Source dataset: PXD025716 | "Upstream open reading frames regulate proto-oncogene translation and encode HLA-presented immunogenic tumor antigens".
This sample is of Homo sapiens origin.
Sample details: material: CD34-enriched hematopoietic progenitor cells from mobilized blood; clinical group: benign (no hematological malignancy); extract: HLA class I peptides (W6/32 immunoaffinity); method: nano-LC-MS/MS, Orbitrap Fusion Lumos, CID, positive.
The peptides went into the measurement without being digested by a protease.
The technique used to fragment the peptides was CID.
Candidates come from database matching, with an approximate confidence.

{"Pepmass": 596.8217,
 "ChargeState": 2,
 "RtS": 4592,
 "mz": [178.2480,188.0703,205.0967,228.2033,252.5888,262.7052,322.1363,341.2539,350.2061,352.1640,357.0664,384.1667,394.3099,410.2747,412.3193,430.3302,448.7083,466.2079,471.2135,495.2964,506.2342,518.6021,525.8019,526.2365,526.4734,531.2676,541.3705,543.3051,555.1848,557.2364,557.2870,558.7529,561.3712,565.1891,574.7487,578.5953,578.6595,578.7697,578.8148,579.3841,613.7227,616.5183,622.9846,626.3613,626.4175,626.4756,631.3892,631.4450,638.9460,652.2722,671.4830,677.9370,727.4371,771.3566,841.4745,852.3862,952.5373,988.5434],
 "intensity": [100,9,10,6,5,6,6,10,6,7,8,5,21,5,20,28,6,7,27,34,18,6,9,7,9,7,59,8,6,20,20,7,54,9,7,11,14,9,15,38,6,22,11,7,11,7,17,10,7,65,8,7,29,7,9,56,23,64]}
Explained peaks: 205.0967: y1 | 341.2539: b3 | 352.1640: y2 | 410.2747: b4-H2O | 466.2079: y4 | 541.3705: b5 | 652.2722: y6 | 727.4371: b7 | 841.4745: b9 | 852.3862: y8 | 988.5434: b10
Likeliest peptide: KVLSIGEGGFW (99%)
Modifications: none
Elemental formula: C57H85N13O15
Mass error: +0.0 ppm
Intensity explained: 31%
Stretches of unproven order: K1-L3, S4-I5, G6-E7